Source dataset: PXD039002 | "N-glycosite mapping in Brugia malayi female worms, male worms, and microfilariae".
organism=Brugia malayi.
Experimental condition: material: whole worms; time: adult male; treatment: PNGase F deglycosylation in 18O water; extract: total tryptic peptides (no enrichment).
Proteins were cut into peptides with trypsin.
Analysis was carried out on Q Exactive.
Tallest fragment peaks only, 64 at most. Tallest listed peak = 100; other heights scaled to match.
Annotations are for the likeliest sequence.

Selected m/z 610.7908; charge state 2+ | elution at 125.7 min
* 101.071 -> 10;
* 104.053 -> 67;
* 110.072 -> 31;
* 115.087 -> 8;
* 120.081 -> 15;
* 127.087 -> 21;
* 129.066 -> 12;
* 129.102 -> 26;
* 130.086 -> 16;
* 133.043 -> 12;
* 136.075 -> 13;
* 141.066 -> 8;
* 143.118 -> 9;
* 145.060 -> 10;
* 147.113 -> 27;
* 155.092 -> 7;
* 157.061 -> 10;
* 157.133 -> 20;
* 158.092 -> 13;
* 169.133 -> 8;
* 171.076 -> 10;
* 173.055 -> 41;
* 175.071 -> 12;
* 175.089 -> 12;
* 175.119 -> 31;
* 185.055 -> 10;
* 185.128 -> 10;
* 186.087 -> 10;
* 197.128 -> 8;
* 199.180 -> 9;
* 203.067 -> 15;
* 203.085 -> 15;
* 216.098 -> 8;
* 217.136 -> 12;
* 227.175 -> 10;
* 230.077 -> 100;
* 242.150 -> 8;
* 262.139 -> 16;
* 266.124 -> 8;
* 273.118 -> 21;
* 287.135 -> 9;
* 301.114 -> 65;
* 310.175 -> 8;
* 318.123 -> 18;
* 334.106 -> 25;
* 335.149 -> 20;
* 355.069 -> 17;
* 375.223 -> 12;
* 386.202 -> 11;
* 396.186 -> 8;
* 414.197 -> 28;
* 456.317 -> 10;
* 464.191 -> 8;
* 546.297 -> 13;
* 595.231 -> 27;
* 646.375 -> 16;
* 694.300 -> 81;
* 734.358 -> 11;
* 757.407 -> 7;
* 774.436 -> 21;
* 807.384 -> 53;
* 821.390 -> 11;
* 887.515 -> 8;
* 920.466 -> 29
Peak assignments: internal GA-CO = 101.071, imm(M) = 104.053, internal GA = 129.066, imm(C(cam)) = 133.043, a2 = 145.060, internal AL-CO = 157.133, y1-NH3 = 158.092, b2 = 173.055, y1 = 175.119, internal AL = 185.128, internal GGA = 186.087, internal LI-CO = 199.180, internal LI = 227.175, b3 = 230.077, internal GAL = 242.150, a4 = 273.118, b4 = 301.114, y2-NH3 = 318.123, y2 = 335.149, a5 = 386.202, b5-H2O = 396.186, b5 = 414.197, y3 = 464.191, y4 = 595.231, y5 = 694.300, y6 = 807.384, y7 = 920.466
Call: DGGALIVMEC(+57.02)R (prob. 0.99)
Calculated monoisotopic mass: 1219.5689 Da; Precursor error: -1.5 ppm; Share of listed intensity explained: 60%; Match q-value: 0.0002; Protein's organism: Brugia malayi; Precursor neutral mass: 1219.567 Da